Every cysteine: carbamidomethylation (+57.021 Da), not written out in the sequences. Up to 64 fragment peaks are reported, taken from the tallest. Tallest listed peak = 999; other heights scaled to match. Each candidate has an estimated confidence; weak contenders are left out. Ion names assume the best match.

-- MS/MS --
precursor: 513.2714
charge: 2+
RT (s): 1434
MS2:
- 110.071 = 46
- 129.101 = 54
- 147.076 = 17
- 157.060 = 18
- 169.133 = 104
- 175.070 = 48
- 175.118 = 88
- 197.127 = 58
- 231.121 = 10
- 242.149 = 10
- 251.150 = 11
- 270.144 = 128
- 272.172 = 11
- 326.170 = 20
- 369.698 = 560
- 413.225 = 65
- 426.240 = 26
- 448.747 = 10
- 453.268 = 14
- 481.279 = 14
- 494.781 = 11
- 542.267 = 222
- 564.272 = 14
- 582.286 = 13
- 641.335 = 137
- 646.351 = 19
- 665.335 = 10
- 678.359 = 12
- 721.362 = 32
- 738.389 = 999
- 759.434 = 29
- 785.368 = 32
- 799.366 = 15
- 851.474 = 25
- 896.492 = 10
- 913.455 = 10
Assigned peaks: 110.071 = imm(H), 147.076 = a2, 157.060 = b2-H2O, 169.133 = internal-PV-CO, 175.070 = b2, 175.118 = y1, 197.127 = internal-PV, 270.144 = b3-H2O, 326.170 = internal-PVE, 369.698 = y6++, 413.225 = y3, 426.240 = y7++, 542.267 = y4, 564.272 = internal-PVETH, 641.335 = y5, 721.362 = y6-NH3, 738.389 = y6, 851.474 = y7
ID: SSIPVETHR [firm, 99%]
Modified residues: none | Matched intensity: 90% | Bonds covered: 6 of 8 | Neutral mass: 1024.528 Da | Specificity: one end was not made by the enzyme | Order not fixed by the main ion series: T7-H8

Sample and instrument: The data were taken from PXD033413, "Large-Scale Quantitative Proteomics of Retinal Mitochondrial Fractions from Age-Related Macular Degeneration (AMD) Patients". The sample comes from Homo sapiens. Experimental condition: material: retinal pigment epithelium, organelle-enriched fraction; clinical group: early AMD (Minnesota Grading System stage 2). Protein digestion was performed with trypsin. Spectrometer: Orbitrap Fusion Lumos.